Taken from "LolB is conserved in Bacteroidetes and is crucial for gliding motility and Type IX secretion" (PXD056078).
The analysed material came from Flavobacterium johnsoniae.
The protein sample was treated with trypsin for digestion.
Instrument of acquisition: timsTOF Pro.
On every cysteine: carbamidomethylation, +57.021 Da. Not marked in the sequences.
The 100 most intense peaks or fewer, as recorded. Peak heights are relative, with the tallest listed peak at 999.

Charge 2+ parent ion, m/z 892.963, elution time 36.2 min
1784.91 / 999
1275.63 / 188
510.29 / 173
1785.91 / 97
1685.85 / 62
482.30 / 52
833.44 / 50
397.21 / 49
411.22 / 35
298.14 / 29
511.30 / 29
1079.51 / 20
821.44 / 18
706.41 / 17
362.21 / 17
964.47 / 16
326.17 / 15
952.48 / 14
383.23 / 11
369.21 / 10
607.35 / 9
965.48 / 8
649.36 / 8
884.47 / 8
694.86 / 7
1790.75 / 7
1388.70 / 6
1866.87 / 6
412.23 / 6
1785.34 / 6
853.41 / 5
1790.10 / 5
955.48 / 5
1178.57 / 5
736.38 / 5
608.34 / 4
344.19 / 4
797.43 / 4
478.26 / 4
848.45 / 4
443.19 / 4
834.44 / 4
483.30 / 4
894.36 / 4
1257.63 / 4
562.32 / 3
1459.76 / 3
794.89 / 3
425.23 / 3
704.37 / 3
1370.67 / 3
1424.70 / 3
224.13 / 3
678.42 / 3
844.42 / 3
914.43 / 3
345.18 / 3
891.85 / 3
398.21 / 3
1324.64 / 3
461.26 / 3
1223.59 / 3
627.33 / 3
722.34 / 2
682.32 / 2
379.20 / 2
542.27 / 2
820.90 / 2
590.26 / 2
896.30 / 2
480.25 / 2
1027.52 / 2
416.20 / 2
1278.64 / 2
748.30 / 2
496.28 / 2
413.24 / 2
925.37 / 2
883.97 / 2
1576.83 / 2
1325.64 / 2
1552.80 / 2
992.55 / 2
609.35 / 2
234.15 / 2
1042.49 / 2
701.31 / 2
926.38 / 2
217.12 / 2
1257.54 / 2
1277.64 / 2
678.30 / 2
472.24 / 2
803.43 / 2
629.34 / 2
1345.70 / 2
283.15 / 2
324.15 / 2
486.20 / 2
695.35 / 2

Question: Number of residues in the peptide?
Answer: Number of residues: 17.

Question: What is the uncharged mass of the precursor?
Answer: 1783.911 Da. Working: subtract the proton mass 1.00728 from the m/z, then multiply by 2.

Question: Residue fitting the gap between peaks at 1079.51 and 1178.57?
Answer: A residue mass of 99.07, that of valine (V), matches the observed gap of 99.06.

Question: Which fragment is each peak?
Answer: 1784.91 precursor, 1275.63 y12, 510.29 b5, 1785.91 precursor isotope, 1685.85 y16, 482.30 a5, 833.44 y8, 397.21 b4, 411.22 int. PEAL, 298.14 int. PEA, 511.30 b5 isotope, 1079.51 y10, 821.44 b8, 706.41 b7, 362.21 y3, 964.47 y9, 326.17 b3, 952.48 b9, 369.21 a4, 607.35 b6, 965.48 y9 isotope, 649.36 y6, 694.86 y13^2, 1388.70 y13, 412.23 int. PEAL isotope, 1178.57 y11, 736.38 y7, 344.19 y3-H2O, 834.44 y8 isotope, 483.30 a5 isotope, 1257.63 y12-H2O, 562.32 y5, 1459.76 y14, 794.89 y15^2, 678.42 a7, 345.18 y3-NH3, 398.21 b4 isotope, 1324.64 b13, 1223.59 b12, 379.20 b4-H2O, 883.97 precursor-H2O^2, 1325.64 b13 isotope, 217.12 y2-NH3, 472.24 int. PSSTV, 803.43 b8-H2O

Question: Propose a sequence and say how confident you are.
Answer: {"VPEALPVDMPSSTVQSK": "firm, 99%"}

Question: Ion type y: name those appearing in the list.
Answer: y3, y5, y6, y7, y8, y9, y10, y11, y12, y13, y14, y15 and y16.

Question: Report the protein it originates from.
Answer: Outer membrane transport energization protein ExbD (SAMN05444388_11112, A0A1M5T6Z3), residues 37 to 53 (other genes whose proteins hold it: 1).

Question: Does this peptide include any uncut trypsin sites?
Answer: No missed sites.